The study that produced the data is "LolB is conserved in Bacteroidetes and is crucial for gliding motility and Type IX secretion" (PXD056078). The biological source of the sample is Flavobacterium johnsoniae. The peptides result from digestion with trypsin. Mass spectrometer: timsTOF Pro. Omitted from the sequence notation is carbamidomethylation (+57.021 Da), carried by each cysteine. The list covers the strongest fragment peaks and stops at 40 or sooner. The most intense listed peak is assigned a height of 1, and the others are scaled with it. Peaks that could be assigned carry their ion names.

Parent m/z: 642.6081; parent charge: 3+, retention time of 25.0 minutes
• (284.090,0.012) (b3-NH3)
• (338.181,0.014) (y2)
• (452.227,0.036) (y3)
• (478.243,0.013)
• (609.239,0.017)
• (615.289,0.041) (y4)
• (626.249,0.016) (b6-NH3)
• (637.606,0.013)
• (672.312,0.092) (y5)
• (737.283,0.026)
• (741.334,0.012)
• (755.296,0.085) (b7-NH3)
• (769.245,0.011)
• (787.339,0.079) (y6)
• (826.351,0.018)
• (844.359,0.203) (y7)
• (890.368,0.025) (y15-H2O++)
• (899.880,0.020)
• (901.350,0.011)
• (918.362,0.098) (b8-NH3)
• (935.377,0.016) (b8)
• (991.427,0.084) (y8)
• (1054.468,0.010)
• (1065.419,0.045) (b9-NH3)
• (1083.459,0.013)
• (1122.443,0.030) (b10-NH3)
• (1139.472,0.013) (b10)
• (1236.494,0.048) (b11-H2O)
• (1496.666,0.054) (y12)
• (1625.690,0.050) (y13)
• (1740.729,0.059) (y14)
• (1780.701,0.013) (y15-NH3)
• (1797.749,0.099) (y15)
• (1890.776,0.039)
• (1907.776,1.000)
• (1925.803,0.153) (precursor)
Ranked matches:
1. QGDEGREYFGN(deam)GYNYR, secure, 99%
Error: +2.5 ppm
Matched intensity: 53%
Backbone bonds with an ion: 11 of 15
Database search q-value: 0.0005
Protein: Outer membrane protein beta-barrel domain-containing protein (SAMN05444388_101864, A0A1M5HHW4)
Protein positions: 74-89
Organism: Flavobacterium johnsoniae
Residues whose order the peaks leave open: G5-Y8, Y15-R16